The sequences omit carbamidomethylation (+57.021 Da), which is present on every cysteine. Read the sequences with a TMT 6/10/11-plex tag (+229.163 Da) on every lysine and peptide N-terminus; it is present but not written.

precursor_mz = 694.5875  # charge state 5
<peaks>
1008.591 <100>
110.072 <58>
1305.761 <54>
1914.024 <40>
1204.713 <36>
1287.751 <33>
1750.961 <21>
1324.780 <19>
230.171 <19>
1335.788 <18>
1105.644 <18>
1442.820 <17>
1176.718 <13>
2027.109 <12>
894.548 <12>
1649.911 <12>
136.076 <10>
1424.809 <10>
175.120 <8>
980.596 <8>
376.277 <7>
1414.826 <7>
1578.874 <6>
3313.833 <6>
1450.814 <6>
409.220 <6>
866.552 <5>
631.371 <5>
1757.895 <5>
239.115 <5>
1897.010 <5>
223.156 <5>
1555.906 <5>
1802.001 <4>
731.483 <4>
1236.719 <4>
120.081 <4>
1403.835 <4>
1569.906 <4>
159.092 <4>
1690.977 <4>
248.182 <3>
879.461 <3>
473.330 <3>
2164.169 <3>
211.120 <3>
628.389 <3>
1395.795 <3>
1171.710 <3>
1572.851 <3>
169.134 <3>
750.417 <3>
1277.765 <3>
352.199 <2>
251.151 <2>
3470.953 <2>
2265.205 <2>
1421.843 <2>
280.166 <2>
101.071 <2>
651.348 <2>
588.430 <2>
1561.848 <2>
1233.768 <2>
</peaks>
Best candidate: KGSYNPVTHIYTAQDVKEVIEYAR
P(correct): 99%
Mods: only the fixed ones
Calculated mass: 3467.9021 Da
Bond coverage: 19 of 23
Species: Homo sapiens
Neutral mass: 3467.901 Da
Matched peaks: 101.071 immonium Q, 110.072 immonium H, 136.076 immonium Y, 175.120 y1, 211.120 int TH-CO, 223.156 int HI-CO, 230.171 intact tag, 239.115 int TH, 251.151 int HI, 352.199 int THI, 409.220 y3, 651.348 y5, 731.483 b3, 750.417 y6, 866.552 a4, 879.461 y7, 894.548 b4, 980.596 a5, 1008.591 b5, 1105.644 b6, 1176.718 a7, 1204.713 b7, 1236.719 y8, 1277.765 a8, 1287.751 b8-H2O, 1305.761 b8, 1335.788 y9, 1414.826 a9, 1424.809 b9-H2O, 1442.820 b9, 1450.814 y10, 1555.906 b10, 1561.848 y11-NH3, 1578.874 y11, 1649.911 y12, 1750.961 y13, 1802.001 b12-H2O, 1897.010 y14-NH3, 1914.024 y14, 2027.109 y15, 2164.169 y16, 2265.205 y17

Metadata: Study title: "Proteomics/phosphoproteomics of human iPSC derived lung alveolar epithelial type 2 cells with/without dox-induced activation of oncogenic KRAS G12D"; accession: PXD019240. organism=Homo sapiens. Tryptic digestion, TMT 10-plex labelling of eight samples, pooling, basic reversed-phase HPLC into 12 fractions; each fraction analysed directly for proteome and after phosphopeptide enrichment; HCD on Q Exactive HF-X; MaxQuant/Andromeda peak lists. The sample was digested using trypsin. The peptides were measured on Q Exactive HF-X. Note that fragments of known charge are reported as if singly charged.